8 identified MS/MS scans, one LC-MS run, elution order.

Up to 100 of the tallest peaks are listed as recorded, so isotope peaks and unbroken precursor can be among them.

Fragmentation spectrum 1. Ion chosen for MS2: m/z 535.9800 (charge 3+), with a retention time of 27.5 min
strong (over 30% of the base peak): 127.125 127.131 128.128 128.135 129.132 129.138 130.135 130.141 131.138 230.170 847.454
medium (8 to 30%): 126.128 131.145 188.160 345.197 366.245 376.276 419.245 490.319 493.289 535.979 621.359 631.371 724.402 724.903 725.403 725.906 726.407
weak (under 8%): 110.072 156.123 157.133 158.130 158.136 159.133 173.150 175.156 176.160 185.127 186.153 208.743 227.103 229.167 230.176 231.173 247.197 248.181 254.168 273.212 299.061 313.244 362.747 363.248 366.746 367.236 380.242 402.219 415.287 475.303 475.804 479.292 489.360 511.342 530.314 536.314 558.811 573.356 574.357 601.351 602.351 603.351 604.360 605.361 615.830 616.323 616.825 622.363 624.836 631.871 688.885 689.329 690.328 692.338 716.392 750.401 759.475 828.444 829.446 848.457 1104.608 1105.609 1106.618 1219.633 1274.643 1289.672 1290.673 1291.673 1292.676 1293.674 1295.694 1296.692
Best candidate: [+229.1629]-DGK[+229.1629]PEMNK[+229.1629]
Assignment confidence: very strong
PTMs: a TMT 6/10/11-plex tag on the N-terminus, a TMT 6/10/11-plex tag on K3 and a TMT 6/10/11-plex tag on K8
Precursor error: +1.1 ppm
Backbone bonds with an ion: 7 of 7
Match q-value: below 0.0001
Stretches of unproven order: none
Labelled peaks: 376.276 -> y1+ | 490.319 -> y2+ | 621.359 -> y3+ | 750.401 -> y4+ | 847.454 -> y5+ | 631.371 -> y7++ | 345.197 -> b1+ | 402.219 -> b2+ | 759.475 -> b3+ | 380.242 -> b3++ | 493.289 -> b5++ | 558.811 -> b6++ | 615.830 -> b7++ | 603.351 -> y3-H2O+ | 829.446 -> y5-H2O+ | 535.979 -> p+++ | 230.170 -> cleaved tag | 126.128 -> tag reporter | 127.125 -> tag reporter | 127.131 -> tag reporter | 128.128 -> tag reporter | 128.135 -> tag reporter | 129.132 -> tag reporter | 129.138 -> tag reporter | 130.135 -> tag reporter | 130.141 -> tag reporter | 131.138 -> tag reporter | 131.145 -> tag reporter | 231.173 -> cleaved tag isotope | 536.314 -> p+++ isotope | 622.363 -> y3+ isotope | 631.871 -> y7++ isotope | 848.457 -> y5+ isotope

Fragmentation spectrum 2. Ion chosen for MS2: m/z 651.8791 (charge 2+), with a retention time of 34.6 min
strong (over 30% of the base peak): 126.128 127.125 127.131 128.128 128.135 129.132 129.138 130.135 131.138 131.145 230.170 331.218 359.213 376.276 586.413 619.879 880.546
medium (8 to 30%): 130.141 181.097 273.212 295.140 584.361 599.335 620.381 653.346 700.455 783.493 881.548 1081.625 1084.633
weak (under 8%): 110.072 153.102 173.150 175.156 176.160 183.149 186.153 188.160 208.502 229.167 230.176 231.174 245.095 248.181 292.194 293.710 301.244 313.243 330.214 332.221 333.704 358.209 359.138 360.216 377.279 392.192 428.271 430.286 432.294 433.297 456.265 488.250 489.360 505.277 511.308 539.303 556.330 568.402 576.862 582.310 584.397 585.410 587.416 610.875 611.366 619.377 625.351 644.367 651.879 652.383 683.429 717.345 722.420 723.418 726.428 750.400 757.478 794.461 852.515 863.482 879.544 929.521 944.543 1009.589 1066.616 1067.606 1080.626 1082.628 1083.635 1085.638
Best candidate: [+229.1629]-EPM[+15.9949]NPIK[+229.1629]
Assignment confidence: very strong
PTMs: a TMT 6/10/11-plex tag on the N-terminus, oxidation on M3 and a TMT 6/10/11-plex tag on K7
Precursor error: +1.3 ppm
Backbone bonds with an ion: 6 of 6
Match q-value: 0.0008
Stretches of unproven order: none
Labelled peaks: 376.276 -> y1+ | 489.360 -> y2+ | 586.413 -> y3+ | 700.455 -> y4+ | 944.543 -> y6+ | 359.213 -> b1+ | 456.265 -> b2+ | 717.345 -> b4+ | 568.402 -> y3-H2O+ | 683.429 -> y4-NH3+ | 783.493 -> y5-CH4SO+ | 880.546 -> y6-CH4SO+ | 539.303 -> b3-CH4SO+ | 653.346 -> b4-CH4SO+ | 750.400 -> b5-CH4SO+ | 863.482 -> b6-CH4SO+ | 331.218 -> a1+ | 428.271 -> a2+ | 619.879 -> p-CH4SO++ | 651.879 -> p++ | 359.138 -> int. PM[+15.9949]N | 230.170 -> cleaved tag | 126.128 -> tag reporter | 127.125 -> tag reporter | 127.131 -> tag reporter | 128.128 -> tag reporter | 128.135 -> tag reporter | 129.132 -> tag reporter | 129.138 -> tag reporter | 130.135 -> tag reporter | 130.141 -> tag reporter | 131.138 -> tag reporter | 131.145 -> tag reporter | 231.174 -> cleaved tag isotope | 332.221 -> a1+ isotope | 360.216 -> b1+ isotope | 377.279 -> y1+ isotope | 587.416 -> y3+ isotope | 620.381 -> p-CH4SO++ isotope | 652.383 -> p++ isotope | 881.548 -> y6-CH4SO+ isotope

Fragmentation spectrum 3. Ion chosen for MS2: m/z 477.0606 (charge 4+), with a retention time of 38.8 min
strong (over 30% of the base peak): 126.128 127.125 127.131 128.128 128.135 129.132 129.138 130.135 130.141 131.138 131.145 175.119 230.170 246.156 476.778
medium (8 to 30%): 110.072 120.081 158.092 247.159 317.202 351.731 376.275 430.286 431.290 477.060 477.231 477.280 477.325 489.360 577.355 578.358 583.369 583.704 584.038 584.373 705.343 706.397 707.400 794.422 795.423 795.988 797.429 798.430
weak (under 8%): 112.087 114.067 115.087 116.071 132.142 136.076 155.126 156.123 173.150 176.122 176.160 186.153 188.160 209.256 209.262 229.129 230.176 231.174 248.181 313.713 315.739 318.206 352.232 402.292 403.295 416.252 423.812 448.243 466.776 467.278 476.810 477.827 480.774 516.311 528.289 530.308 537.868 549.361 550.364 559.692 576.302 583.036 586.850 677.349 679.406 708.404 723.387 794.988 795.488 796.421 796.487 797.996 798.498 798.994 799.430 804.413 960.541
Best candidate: [+229.1629]-K[+229.1629]DEEVLK[+229.1629]K[+229.1629]
Assignment confidence: strong
PTMs: a TMT 6/10/11-plex tag on the N-terminus, a TMT 6/10/11-plex tag on K1, a TMT 6/10/11-plex tag on K7 and a TMT 6/10/11-plex tag on K8
Precursor error: +0.8 ppm
Backbone bonds with an ion: 6 of 7
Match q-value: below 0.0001
Stretches of unproven order: K1-D2
Labelled peaks: 376.275 -> y1+ | 423.812 -> y3++ | 537.868 -> y5++ | 351.731 -> b2++ | 416.252 -> b3++ | 960.541 -> b4+ | 480.774 -> b4++ | 530.308 -> b5++ | 586.850 -> b6++ | 477.060 -> p++++ | 230.170 -> cleaved tag | 126.128 -> tag reporter | 127.125 -> tag reporter | 127.131 -> tag reporter | 128.128 -> tag reporter | 128.135 -> tag reporter | 129.132 -> tag reporter | 129.138 -> tag reporter | 130.135 -> tag reporter | 130.141 -> tag reporter | 131.138 -> tag reporter | 131.145 -> tag reporter | 132.142 -> tag reporter isotope | 231.174 -> cleaved tag isotope | 352.232 -> b2++ isotope

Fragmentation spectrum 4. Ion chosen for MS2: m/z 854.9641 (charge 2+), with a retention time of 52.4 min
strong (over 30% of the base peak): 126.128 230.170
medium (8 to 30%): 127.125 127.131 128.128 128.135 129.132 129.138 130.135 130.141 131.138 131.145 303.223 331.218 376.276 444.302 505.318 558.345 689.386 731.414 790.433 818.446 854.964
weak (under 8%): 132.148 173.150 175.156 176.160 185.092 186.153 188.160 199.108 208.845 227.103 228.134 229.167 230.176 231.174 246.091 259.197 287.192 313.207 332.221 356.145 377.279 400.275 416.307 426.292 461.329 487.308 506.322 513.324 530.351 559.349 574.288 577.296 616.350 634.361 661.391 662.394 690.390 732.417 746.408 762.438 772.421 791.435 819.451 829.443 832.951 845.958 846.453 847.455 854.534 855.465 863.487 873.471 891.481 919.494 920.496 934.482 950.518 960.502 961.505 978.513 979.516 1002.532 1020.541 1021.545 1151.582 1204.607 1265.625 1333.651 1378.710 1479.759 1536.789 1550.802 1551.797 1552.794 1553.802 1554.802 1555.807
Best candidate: [+229.1629]-TLNMTTSPEEK[+229.1629]
Assignment confidence: very strong
PTMs: a TMT 6/10/11-plex tag on the N-terminus and a TMT 6/10/11-plex tag on K11
Precursor error: +1.0 ppm
Backbone bonds with an ion: 10 of 10
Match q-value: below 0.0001
Stretches of unproven order: none
Labelled peaks: 376.276 -> y1+ | 505.318 -> y2+ | 634.361 -> y3+ | 731.414 -> y4+ | 818.446 -> y5+ | 919.494 -> y6+ | 1020.541 -> y7+ | 1151.582 -> y8+ | 1265.625 -> y9+ | 1378.710 -> y10+ | 331.218 -> b1+ | 444.302 -> b2+ | 558.345 -> b3+ | 689.386 -> b4+ | 790.433 -> b5+ | 891.481 -> b6+ | 978.513 -> b7+ | 1204.607 -> b9+ | 1333.651 -> b10+ | 487.308 -> y2-H2O+ | 616.350 -> y3-H2O+ | 1002.532 -> y7-H2O+ | 426.292 -> b2-H2O+ | 772.421 -> b5-H2O+ | 873.471 -> b6-H2O+ | 960.502 -> b7-H2O+ | 303.223 -> a1+ | 416.307 -> a2+ | 530.351 -> a3+ | 661.391 -> a4+ | 762.438 -> a5+ | 863.487 -> a6+ | 950.518 -> a7+ | 845.958 -> p-H2O++ | 846.453 -> p-NH3++ | 854.964 -> p++ | 185.092 -> int. SP | 199.108 -> int. PE-CO | 227.103 -> int. PE | 228.134 -> int. LN | 246.091 -> int. NM | 356.145 -> int. PEE | 230.170 -> cleaved tag | 126.128 -> tag reporter | 127.125 -> tag reporter | 127.131 -> tag reporter | 128.128 -> tag reporter | 128.135 -> tag reporter | 129.132 -> tag reporter | 129.138 -> tag reporter | 130.135 -> tag reporter | 130.141 -> tag reporter | 131.138 -> tag reporter | 131.145 -> tag reporter | 132.148 -> tag reporter isotope | 231.174 -> cleaved tag isotope | 332.221 -> b1+ isotope | 377.279 -> y1+ isotope | 506.322 -> y2+ isotope | 559.349 -> b3+ isotope | 662.394 -> a4+ isotope | 690.390 -> b4+ isotope | 732.417 -> y4+ isotope | 791.435 -> b5+ isotope | 819.451 -> y5+ isotope | 855.465 -> p++ isotope | 920.496 -> y6+ isotope | 961.505 -> b7-H2O+ isotope | 979.516 -> b7+ isotope | 1021.545 -> y7+ isotope

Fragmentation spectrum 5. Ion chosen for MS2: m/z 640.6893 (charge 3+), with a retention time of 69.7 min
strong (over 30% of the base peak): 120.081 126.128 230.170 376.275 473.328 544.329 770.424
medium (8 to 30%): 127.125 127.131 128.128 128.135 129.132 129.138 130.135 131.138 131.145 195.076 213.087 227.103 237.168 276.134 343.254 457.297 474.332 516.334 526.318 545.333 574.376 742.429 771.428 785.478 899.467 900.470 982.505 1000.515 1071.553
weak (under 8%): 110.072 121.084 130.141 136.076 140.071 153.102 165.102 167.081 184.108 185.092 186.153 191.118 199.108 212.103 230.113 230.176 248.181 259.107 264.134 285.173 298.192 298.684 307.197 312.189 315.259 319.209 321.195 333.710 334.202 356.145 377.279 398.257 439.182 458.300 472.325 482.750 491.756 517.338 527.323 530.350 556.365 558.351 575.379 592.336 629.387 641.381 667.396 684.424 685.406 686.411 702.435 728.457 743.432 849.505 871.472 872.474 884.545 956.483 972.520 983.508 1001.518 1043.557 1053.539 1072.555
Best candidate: [+229.1629]-LNSPEETAFQTPK[+229.1629]
Assignment confidence: very strong
PTMs: a TMT 6/10/11-plex tag on the N-terminus and a TMT 6/10/11-plex tag on K13
Precursor error: +2.9 ppm
Backbone bonds with an ion: 11 of 12
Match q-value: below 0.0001
Stretches of unproven order: P4-E5
Labelled peaks: 376.275 -> y1+ | 473.328 -> y2+ | 237.168 -> y2++ | 574.376 -> y3+ | 702.435 -> y4+ | 849.505 -> y5+ | 343.254 -> b1+ | 457.297 -> b2+ | 544.329 -> b3+ | 770.424 -> b5+ | 899.467 -> b6+ | 1000.515 -> b7+ | 1071.553 -> b8+ | 556.365 -> y3-H2O+ | 684.424 -> y4-H2O+ | 685.406 -> y4-NH3+ | 526.318 -> b3-H2O+ | 982.505 -> b7-H2O+ | 1053.539 -> b8-H2O+ | 315.259 -> a1+ | 516.334 -> a3+ | 742.429 -> a5+ | 871.472 -> a6+ | 972.520 -> a7+ | 1043.557 -> a8+ | 167.081 -> int. SP-H2O | 185.092 -> int. SP | 199.108 -> int. TP | 212.103 -> int. QT-H2O | 227.103 -> int. PE | 230.113 -> int. QT | 276.134 -> int. FQ | 356.145 -> int. PEE | 120.081 -> immonium F | 230.170 -> cleaved tag | 126.128 -> tag reporter | 127.125 -> tag reporter | 127.131 -> tag reporter | 128.128 -> tag reporter | 128.135 -> tag reporter | 129.132 -> tag reporter | 129.138 -> tag reporter | 130.135 -> tag reporter | 130.141 -> tag reporter | 131.138 -> tag reporter | 131.145 -> tag reporter | 121.084 -> immonium F isotope | 377.279 -> y1+ isotope | 458.300 -> b2+ isotope | 474.332 -> y2+ isotope | 517.338 -> a3+ isotope | 527.323 -> b3-H2O+ isotope | 545.333 -> b3+ isotope | 575.379 -> y3+ isotope | 686.411 -> y4-NH3+ isotope | 743.432 -> a5+ isotope | 771.428 -> b5+ isotope | 872.474 -> a6+ isotope | 900.470 -> b6+ isotope | 983.508 -> b7-H2O+ isotope | 1001.518 -> b7+ isotope | 1072.555 -> b8+ isotope

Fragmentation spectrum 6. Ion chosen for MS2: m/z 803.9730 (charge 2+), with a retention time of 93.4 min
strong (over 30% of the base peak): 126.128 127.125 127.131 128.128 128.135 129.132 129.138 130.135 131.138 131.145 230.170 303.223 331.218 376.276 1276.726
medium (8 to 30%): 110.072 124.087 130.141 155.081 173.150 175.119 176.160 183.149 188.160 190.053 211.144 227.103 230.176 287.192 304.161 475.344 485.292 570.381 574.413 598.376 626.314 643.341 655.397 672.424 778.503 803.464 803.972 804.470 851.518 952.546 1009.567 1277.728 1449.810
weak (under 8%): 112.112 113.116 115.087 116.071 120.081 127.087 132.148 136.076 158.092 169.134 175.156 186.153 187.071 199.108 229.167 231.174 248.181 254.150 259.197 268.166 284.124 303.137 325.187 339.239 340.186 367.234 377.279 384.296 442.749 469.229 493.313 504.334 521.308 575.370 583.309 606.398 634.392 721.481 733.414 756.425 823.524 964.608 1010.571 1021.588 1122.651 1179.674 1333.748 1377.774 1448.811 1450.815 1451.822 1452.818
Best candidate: [+229.1629]-TPGIGPVLPLEER
Assignment confidence: very strong
PTMs: a TMT 6/10/11-plex tag on the N-terminus
Precursor error: +1.3 ppm
Backbone bonds with an ion: 9 of 12
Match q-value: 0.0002
Stretches of unproven order: P6-V7, P9-E11
Labelled peaks: 175.119 -> y1+ | 304.161 -> y2+ | 643.341 -> y5+ | 756.425 -> y6+ | 952.546 -> y8+ | 1009.567 -> y9+ | 1122.651 -> y10+ | 1179.674 -> y11+ | 1276.726 -> y12+ | 331.218 -> b1+ | 485.292 -> b3+ | 598.376 -> b4+ | 655.397 -> b5+ | 851.518 -> b7+ | 964.608 -> b8+ | 158.092 -> y1-NH3+ | 626.314 -> y5-NH3+ | 303.223 -> a1+ | 570.381 -> a4+ | 823.524 -> a7+ | 803.972 -> p++ | 254.150 -> int. GPV | 268.166 -> int. PGI | 325.187 -> int. PGIG | 340.186 -> int. PLE | 367.234 -> int. IGPV | 469.229 -> int. PLEE | 521.308 -> int. PGIGPV | 230.170 -> cleaved tag | 126.128 -> tag reporter | 127.125 -> tag reporter | 127.131 -> tag reporter | 128.128 -> tag reporter | 128.135 -> tag reporter | 129.132 -> tag reporter | 129.138 -> tag reporter | 130.135 -> tag reporter | 130.141 -> tag reporter | 131.138 -> tag reporter | 131.145 -> tag reporter | 132.148 -> tag reporter isotope | 231.174 -> cleaved tag isotope | 804.470 -> p++ isotope | 1010.571 -> y9+ isotope | 1277.728 -> y12+ isotope

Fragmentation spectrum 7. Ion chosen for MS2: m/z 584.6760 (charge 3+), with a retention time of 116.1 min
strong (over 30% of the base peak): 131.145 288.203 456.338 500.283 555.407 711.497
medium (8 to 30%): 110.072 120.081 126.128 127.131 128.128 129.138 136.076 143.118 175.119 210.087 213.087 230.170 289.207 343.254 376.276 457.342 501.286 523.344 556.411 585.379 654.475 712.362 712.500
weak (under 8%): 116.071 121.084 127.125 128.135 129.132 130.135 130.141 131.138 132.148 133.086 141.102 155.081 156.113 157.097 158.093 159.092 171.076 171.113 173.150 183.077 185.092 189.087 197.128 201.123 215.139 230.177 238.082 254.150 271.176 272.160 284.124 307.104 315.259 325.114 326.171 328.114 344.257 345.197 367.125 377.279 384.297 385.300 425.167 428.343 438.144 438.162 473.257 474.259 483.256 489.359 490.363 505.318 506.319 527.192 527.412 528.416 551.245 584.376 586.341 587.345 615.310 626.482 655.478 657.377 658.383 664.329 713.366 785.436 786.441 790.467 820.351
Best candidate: [+229.1629]-LLVVGITDPDPDIR
Assignment confidence: very strong
PTMs: a TMT 6/10/11-plex tag on the N-terminus
Precursor error: +1.7 ppm
Backbone bonds with an ion: 10 of 13
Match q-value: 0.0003
Stretches of unproven order: I6-D8, P11-D12
Labelled peaks: 175.119 -> y1+ | 288.203 -> y2+ | 500.283 -> y4+ | 615.310 -> y5+ | 712.362 -> y6+ | 343.254 -> b1+ | 456.338 -> b2+ | 555.407 -> b3+ | 654.475 -> b4+ | 711.497 -> b5+ | 158.093 -> y1-NH3+ | 271.176 -> y2-NH3+ | 483.256 -> y4-NH3+ | 315.259 -> a1+ | 428.343 -> a2+ | 527.412 -> a3+ | 626.482 -> a4+ | 143.118 -> int. GI-CO | 157.097 -> int. VG | 171.113 -> int. GI | 185.092 -> int. DP-CO | 197.128 -> int. IT-H2O | 213.087 -> int. DP | 215.139 -> int. IT | 254.150 -> int. GIT-H2O | 272.160 -> int. GIT | 326.171 -> int. PDI | 328.114 -> int. DPD | 425.167 -> int. DPDP | 230.170 -> cleaved tag | 126.128 -> tag reporter | 127.125 -> tag reporter | 127.131 -> tag reporter | 128.128 -> tag reporter | 128.135 -> tag reporter | 129.132 -> tag reporter | 129.138 -> tag reporter | 130.135 -> tag reporter | 130.141 -> tag reporter | 131.138 -> tag reporter | 131.145 -> tag reporter | 132.148 -> tag reporter isotope | 289.207 -> y2+ isotope | 344.257 -> b1+ isotope | 457.342 -> b2+ isotope | 501.286 -> y4+ isotope | 528.416 -> a3+ isotope | 556.411 -> b3+ isotope | 655.478 -> b4+ isotope | 712.500 -> b5+ isotope | 713.366 -> y6+ isotope

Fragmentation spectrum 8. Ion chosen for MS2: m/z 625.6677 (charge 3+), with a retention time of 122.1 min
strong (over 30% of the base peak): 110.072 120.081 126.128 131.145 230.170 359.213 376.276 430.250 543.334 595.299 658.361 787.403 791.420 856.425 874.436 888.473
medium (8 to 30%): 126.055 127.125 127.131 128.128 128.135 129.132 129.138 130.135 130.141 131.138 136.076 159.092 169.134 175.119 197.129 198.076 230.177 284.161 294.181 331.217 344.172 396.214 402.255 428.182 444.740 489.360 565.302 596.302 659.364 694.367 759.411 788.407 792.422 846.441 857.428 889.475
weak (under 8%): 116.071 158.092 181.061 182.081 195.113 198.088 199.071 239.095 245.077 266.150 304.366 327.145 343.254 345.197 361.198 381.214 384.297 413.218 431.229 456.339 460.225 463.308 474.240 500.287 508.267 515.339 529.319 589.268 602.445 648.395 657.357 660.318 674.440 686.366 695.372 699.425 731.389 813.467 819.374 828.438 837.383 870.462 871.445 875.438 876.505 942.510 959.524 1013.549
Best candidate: [+229.1629]-EALDESIPPVSFWR
Assignment confidence: very strong
PTMs: a TMT 6/10/11-plex tag on the N-terminus
Precursor error: +1.9 ppm
Backbone bonds with an ion: 13 of 13
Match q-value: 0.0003
Stretches of unproven order: none
Labelled peaks: 175.119 -> y1+ | 361.198 -> y2+ | 508.267 -> y3+ | 595.299 -> y4+ | 694.367 -> y5+ | 791.420 -> y6+ | 396.214 -> y6++ | 888.473 -> y7+ | 444.740 -> y7++ | 359.213 -> b1+ | 430.250 -> b2+ | 543.334 -> b3+ | 658.361 -> b4+ | 787.403 -> b5+ | 874.436 -> b6+ | 158.092 -> y1-NH3+ | 344.172 -> y2-NH3+ | 870.462 -> y7-H2O+ | 871.445 -> y7-NH3+ | 856.425 -> b6-H2O+ | 331.217 -> a1+ | 402.255 -> a2+ | 515.339 -> a3+ | 759.411 -> a5+ | 846.441 -> a6+ | 169.134 -> int. PV-CO | 195.113 -> int. PP | 197.129 -> int. PV | 245.077 -> int. DE | 266.150 -> int. PVS-H2O | 284.161 -> int. PVS | 294.181 -> int. PPV | 381.214 -> int. PPVS | 431.229 -> int. PVSF | 120.081 -> immonium F | 159.092 -> immonium W | 230.170 -> cleaved tag | 126.128 -> tag reporter | 127.125 -> tag reporter | 127.131 -> tag reporter | 128.128 -> tag reporter | 128.135 -> tag reporter | 129.132 -> tag reporter | 129.138 -> tag reporter | 130.135 -> tag reporter | 130.141 -> tag reporter | 131.138 -> tag reporter | 131.145 -> tag reporter | 596.302 -> y4+ isotope | 659.364 -> b4+ isotope | 695.372 -> y5+ isotope | 788.407 -> b5+ isotope | 792.422 -> y6+ isotope | 857.428 -> b6-H2O+ isotope | 875.438 -> b6+ isotope | 889.475 -> y7+ isotope

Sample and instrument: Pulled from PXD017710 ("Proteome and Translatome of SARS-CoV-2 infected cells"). The sample derives from Homo sapiens. Conditions of this sample: run type: fraction series; material: cells; fraction: 4. Enzyme: trypsin. Data were collected with HCD fragmentation on Q Exactive HF.